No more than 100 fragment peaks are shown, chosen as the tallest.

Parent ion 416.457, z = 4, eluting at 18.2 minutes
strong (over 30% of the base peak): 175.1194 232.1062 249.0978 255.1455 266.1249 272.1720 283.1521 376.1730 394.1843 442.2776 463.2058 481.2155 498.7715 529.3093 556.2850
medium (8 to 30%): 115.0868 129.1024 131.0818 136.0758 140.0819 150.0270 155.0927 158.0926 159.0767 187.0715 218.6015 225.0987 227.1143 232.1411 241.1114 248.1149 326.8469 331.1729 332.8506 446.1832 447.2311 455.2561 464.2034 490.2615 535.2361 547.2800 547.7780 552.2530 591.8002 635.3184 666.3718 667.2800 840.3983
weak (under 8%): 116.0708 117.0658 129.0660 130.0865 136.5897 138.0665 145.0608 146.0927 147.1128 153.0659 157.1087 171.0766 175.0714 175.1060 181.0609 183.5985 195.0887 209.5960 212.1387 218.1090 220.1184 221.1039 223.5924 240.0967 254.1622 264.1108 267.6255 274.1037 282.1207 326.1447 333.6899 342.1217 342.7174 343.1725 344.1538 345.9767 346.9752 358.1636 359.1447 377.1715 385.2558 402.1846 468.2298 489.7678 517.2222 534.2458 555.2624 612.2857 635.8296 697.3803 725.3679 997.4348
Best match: HQQSADSSRHSGIPR
Match confidence: high, 99%
Close rivals: n/a
Elemental formula: C66H107N27O24; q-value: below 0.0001; Protein: Filaggrin (FLG, P20930); Observed mass: 1661.799 Da; Order not shown by the fragments: H1-Q2, S8-R9
Peak labels:
117.07 SG-CO internal
131.08 SA-CO internal
136.59 y2++
145.06 SG internal
157.11 y1-H2O
158.09 y1-NH3
159.08 SA internal
175.07 SS internal
175.12 y1
187.07 AD internal
225.10 HS internal
232.11 b4-H2O++
241.11 b4++
248.11 b2-H2O
249.10 b2-NH3
254.16 y2-H2O
255.15 y2-NH3
264.11 HSG-H2O internal
266.12 b2
267.63 b5-H2O++
272.17 y2
274.10 SAD internal
282.12 HSG internal
326.14 QQS-H2O internal
331.17 SSR internal
332.85 y9+++
333.69 y6++
344.15 QQS internal
376.17 b3-H2O
385.26 y3
394.18 b3
442.28 y4
455.26 y8++
463.21 b4-H2O
468.23 SSRH internal
481.22 b4
489.77 y9-H2O++
490.26 y9-NH3++
498.77 y9++
529.31 y5
534.25 b5-H2O
547.28 y10-H2O++
547.78 y10-H2O++ M+1
552.25 b5
556.29 y10++
591.80 y11++
635.32 y12++
666.37 y6
667.28 b6

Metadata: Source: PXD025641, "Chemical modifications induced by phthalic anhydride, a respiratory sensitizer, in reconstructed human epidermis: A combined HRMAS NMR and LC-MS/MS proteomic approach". Sample origin: Homo sapiens. Recorded for this sample: material: reconstructed human epidermis; treatment: phthalic anhydride (13C). Proteins were proteolysed with trypsin. MS/MS acquired on Q Exactive HF.